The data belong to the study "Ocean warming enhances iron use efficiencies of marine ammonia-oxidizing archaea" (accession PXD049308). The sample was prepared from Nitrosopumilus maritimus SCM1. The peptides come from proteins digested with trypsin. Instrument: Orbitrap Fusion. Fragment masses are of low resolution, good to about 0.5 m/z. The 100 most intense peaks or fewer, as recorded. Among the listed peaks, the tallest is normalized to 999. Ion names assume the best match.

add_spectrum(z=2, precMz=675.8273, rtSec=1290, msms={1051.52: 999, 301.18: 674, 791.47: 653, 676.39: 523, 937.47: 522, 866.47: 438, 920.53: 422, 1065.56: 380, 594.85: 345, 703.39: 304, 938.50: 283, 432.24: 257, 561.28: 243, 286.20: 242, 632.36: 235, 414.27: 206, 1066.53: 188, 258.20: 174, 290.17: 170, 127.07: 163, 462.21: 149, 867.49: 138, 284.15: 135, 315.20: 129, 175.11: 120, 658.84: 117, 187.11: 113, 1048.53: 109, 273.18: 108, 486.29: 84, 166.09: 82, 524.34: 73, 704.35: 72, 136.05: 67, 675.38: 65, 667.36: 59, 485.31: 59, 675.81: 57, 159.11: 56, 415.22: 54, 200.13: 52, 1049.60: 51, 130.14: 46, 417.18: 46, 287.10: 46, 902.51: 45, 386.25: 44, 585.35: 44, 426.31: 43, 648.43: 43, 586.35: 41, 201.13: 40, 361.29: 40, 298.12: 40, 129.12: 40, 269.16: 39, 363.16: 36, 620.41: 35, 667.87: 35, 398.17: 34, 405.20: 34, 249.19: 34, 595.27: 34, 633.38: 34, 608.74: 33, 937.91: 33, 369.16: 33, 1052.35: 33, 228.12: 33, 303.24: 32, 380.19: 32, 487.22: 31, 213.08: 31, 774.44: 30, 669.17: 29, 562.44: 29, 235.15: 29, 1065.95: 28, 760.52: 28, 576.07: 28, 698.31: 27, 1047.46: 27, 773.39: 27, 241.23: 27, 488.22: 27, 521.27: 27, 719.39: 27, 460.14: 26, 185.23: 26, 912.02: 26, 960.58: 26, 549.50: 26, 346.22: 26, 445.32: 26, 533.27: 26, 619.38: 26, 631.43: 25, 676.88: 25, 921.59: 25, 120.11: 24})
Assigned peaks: 175.11 [y1 +R], 290.17 [y2 +D], 405.20 [y3 +D], 462.21 [y4 +G], 561.28 [y5 +V], 632.36 [y6 +A], 703.39 [y7 +A], 866.47 [y8 +Y], 937.47 [y9 +A], 1065.56 [y10 +Q], 286.20 [b2 +VW], 414.27 [b3 +Q], 485.31 [b4 +A], 648.43 [b5 +Y], 719.39 [b6 +A], 273.18 [y2-NH3], 1048.53 [y10-NH3], 773.39 [b7-NH3], 258.20 [a2], 386.25 [a3], 620.41 [a5], 136.05 [Imm-Y], 159.11 [Imm-W], 415.22 [b3 M+1], 562.44 [y5 M+1], 633.38 [y6 M+1], 704.35 [y7 M+1], 867.49 [y8 M+1], 1049.60 [y10-NH3 M+1]
Assignment: VWQAYAAVGDDR
Assignment confidence: firm
Chemical formula: C60H87N17O19; Precursor mass error: +2.7 ppm; Intensity explained: 37%; Cleavages seen: 10 of 11; From protein: GMP synthase [glutamine-hydrolyzing] (guaA, A9A5Z1); Species: Nitrosopumilus maritimus; Observed mass: 1349.640 Da; Residues whose order the peaks leave open: V1-W2